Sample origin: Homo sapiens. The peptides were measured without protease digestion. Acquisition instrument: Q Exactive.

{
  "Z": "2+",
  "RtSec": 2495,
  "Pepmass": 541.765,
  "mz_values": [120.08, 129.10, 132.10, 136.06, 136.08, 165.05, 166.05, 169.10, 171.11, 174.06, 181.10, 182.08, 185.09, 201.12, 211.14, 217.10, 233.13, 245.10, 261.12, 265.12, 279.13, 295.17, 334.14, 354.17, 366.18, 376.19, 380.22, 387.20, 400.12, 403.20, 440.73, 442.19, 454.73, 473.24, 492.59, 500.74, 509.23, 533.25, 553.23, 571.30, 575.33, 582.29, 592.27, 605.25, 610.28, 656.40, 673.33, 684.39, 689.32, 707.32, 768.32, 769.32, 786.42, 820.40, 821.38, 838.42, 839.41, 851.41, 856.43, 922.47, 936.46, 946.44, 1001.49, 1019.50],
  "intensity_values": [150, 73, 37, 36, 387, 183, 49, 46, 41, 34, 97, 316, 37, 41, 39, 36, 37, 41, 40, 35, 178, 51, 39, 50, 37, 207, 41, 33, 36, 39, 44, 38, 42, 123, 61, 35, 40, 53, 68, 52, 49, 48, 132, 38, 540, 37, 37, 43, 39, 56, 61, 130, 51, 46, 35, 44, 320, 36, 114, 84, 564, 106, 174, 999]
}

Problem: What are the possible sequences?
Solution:
- TPEGGPAPPPY 0.99

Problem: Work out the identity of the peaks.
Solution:
136.08,imm. Y
171.11,a2
181.10,b2-H2O
182.08,y1
261.12,y2-H2O
279.13,y2
376.19,y3
442.19,b5
473.24,y4
509.23,internal-PEGGPA
533.25,parent-NH3++
582.29,a7
592.27,b7-H2O
610.28,b7
689.32,b8-H2O